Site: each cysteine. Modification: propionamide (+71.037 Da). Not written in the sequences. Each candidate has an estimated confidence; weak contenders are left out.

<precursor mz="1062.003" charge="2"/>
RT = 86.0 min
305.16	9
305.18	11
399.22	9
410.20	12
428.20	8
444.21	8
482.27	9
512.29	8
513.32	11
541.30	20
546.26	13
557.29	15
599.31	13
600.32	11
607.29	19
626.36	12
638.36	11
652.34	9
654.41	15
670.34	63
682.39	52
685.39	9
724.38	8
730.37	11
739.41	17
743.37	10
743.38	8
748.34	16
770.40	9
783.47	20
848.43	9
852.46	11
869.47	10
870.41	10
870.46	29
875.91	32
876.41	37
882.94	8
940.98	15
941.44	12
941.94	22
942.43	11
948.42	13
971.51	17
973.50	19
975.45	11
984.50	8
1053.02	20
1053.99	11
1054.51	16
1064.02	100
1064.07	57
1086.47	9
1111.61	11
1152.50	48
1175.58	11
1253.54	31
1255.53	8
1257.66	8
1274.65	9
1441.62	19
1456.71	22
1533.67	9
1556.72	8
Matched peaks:
b6: 682.39
y10: 1152.50
y16^2+i: 876.41
y16^2: 875.91
y11: 1253.54
b8: 870.46
y17^2+i: 941.94
y13: 1441.62
y5: 607.29
b7: 739.41
b9: 971.51
y17^2: 941.44
y3: 305.18
b8-H2O: 852.46
Candidate peptides:
#1 LQMPVLGMTPADDFCQGTK, 90%
Mods: only the fixed ones
Theoretical neutral mass: 2121.9897 Da
Backbone bonds with an ion: 8 of 18
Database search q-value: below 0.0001
Source protein: Dihydropyrimidinase-related protein 4 (DPYSL4, O14531)
Residues: 76-94
Observed mass: 2121.991 Da

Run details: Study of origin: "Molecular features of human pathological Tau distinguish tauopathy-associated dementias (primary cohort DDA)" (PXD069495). The sample was prepared from Homo sapiens. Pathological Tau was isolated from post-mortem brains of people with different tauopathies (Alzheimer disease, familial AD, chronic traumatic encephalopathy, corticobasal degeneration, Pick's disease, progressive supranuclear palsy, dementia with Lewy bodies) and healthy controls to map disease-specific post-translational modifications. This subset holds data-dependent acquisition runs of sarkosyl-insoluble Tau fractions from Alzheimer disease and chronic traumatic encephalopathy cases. Recorded for this sample: material: cerebral cortex; clinical group: Alzheimer disease; extract: sarkosyl-insoluble fraction. The peptides come from proteins digested with trypsin. What were the spectra measured on? timsTOF Pro.